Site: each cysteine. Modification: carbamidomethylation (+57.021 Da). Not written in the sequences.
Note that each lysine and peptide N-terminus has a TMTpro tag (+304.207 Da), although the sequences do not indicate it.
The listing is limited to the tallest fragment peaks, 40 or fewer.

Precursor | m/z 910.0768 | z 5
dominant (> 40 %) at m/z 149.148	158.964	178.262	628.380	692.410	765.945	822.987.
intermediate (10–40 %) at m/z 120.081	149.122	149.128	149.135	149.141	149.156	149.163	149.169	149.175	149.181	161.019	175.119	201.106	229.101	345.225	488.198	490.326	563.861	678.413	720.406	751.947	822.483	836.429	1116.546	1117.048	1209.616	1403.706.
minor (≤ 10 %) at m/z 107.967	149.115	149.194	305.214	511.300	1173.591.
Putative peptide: KIEFEQFLPMMQAISNNKDQGGYEDFVEGLR
Chance of being right: 0.90
Elemental formula: C185[13C]21H320N44[15N]6O60S2; Calculated monoisotopic mass: 4545.3494 Da; Matched intensity: 49%; Observed mass: 4545.348 Da
Fragment matches:
Imm-F 120.081
y1 175.119
tag ion 305.214
y3 345.225
PMMQ internal 488.198
b3^2 490.326
b4^2 563.861
b5^2 628.380
b6^2 692.410
y6 720.406
b7^2 765.945
b8^2 822.483
b8^2 iso1 822.987
y17^2 1116.546
y17^2 iso1 1117.048

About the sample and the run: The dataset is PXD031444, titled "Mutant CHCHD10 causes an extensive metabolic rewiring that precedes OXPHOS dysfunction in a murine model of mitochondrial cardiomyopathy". Origin (species): Mus musculus. Conditions of this sample: material: heart. Protease used: trypsin. For these measurements the instrument was Orbitrap Fusion Lumos and fragmentation was done by HCD.